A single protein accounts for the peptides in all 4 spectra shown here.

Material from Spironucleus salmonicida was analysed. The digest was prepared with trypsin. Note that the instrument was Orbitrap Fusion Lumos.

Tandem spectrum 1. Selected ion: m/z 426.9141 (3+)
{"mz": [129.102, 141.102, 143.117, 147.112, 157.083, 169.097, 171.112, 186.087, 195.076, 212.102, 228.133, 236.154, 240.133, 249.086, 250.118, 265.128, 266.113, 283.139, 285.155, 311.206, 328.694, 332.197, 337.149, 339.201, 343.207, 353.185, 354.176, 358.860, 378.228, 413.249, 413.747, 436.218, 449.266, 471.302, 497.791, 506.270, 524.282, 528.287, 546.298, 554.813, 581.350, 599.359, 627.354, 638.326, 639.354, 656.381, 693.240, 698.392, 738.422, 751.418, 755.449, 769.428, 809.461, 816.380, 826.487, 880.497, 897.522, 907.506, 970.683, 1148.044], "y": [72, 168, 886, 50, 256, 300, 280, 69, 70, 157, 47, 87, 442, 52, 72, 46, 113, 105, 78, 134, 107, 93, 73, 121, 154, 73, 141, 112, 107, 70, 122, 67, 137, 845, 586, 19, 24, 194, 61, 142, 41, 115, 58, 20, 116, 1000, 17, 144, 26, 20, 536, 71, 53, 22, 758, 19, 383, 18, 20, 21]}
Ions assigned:
y1+	147.112
y4+	471.302
y4++	236.154
y5+	599.359
y6+	656.381
y6++	328.694
y7+	755.449
y7++	378.228
y8+	826.487
y8++	413.747
y9+	897.522
y9++	449.266
y10++	497.791
y10+++	332.197
y11++	554.813
b2+	171.112
b3+	285.155
b6+	524.282
y1-H2O+	129.102
y6-NH3+	639.354
y7-NH3+	738.422
y8-NH3+	809.461
y9-NH3+	880.497
y11-NH3++	546.298
b5-NH3+	436.218
b6-H2O+	506.270
a2+	143.117
int(PA-CO)	141.102
int(PA)	169.097
int(GQ)	186.087
int(NP)	212.102
int(LN)	228.133
int(PAA)	240.133
int(NPA)	283.139
int(PAAV)	339.201
int(NPAA)	354.176
Candidates, best first: {"GLNPAAVGQPARK": 0.99}

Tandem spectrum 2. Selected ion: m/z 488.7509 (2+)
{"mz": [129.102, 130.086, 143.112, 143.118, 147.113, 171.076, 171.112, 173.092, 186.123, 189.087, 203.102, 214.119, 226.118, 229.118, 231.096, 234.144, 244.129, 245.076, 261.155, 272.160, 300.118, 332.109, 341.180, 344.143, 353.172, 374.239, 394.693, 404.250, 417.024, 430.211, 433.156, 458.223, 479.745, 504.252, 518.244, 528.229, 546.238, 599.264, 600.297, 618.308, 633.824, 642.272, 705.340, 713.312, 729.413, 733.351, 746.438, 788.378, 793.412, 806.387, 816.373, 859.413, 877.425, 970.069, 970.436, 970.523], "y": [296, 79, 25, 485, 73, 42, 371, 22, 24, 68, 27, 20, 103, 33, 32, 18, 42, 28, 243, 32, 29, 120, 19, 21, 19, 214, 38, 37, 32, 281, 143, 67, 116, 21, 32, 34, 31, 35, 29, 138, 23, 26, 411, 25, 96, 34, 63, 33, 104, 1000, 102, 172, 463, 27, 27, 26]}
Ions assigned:
y1+	147.113
y2+	261.155
y3+	374.239
y5+	618.308
y6+	705.340
y6++	353.172
y7+	806.387
y8+	877.425
b2+	171.112
b3+	272.160
y1-H2O+	129.102
y1-NH3+	130.086
y2-NH3+	244.129
y5-H2O+	600.297
y7-H2O+	788.378
y7-H2O++	394.693
y8-H2O+	859.413
y8-H2O++	430.211
b4-H2O+	341.180
a2+	143.118
p-H2O++	479.745
int(TS-H2O)	171.076
int(AT)	173.092
int(TS)	189.087
int(DL)	229.118
int(ED)	245.076
int(SED)	332.109
int(TSED)	433.156
Candidates, best first: {"VATSEDLNK": 0.99}

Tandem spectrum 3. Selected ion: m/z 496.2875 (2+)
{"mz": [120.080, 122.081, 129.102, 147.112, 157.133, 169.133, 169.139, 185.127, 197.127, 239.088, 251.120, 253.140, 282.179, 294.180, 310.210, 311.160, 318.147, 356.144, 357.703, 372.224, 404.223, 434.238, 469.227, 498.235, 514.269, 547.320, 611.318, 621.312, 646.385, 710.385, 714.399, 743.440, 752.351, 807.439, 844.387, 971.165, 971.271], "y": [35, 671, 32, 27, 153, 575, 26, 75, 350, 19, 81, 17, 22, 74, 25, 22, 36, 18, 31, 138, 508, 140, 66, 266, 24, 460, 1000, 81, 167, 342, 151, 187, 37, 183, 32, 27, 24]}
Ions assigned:
y1+	147.112
y2+	294.180
y4+	498.235
y5+	611.318
y6+	710.385
y7+	807.439
y7++	404.223
b2+	185.127
b3+	282.179
y1-H2O+	129.102
y4-CH4SO+	434.238
y5-CH4SO+	547.320
y6-CH4SO+	646.385
y7-CH4SO+	743.440
y7-CH4SO++	372.224
a2+	157.133
int(PV-CO)	169.133
int(PV)	197.127
int(PVL)	310.210
int(LGM[+15.9949])	318.147
int(PVLGM[+15.9949])	514.269
imm(F)	120.080
Candidates, best first: {"LAPVLGM[+15.9949]FK": 0.99}

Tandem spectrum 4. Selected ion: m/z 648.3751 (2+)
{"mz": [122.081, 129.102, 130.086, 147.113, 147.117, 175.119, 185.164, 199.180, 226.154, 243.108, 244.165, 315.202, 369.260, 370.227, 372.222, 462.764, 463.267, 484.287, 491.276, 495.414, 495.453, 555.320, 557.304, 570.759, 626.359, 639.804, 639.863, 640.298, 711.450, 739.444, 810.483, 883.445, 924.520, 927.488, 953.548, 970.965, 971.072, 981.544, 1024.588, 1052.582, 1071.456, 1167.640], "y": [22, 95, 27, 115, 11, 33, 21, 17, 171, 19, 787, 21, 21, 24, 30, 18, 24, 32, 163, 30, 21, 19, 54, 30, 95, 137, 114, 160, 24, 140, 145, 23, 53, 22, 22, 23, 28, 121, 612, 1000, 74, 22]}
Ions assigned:
y1+	147.113
y2+	244.165
y3+	315.202
y4+	372.222
y6+	557.304
y10+	927.488
b3+	369.260
b4+	484.287
b5+	555.320
b6+	626.359
b7+	739.444
b7++	370.227
b8+	810.483
b9+	924.520
b9++	462.764
b10+	981.544
b10++	491.276
b11+	1052.582
y1-H2O+	129.102
y1-NH3+	130.086
y2-H2O+	226.154
a2+	185.164
a7+	711.450
a10+	953.548
a11+	1024.588
p-NH3++	639.863
int(ANG)	243.108
Candidates, best first: {"IVRDAAIANGAPK": 0.99}

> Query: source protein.
Aldehyde-alcohol dehydrogenase (SS50377_16326, K7R8N2).

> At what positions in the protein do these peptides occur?
VATSEDLNK (8-16), IVRDAAIANGAPK (157-169), GLNPAAVGQPARK (302-314), LAPVLGMFK (352-360).

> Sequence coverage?
The peptides cover 44 of the 882 residues, i.e. 5%.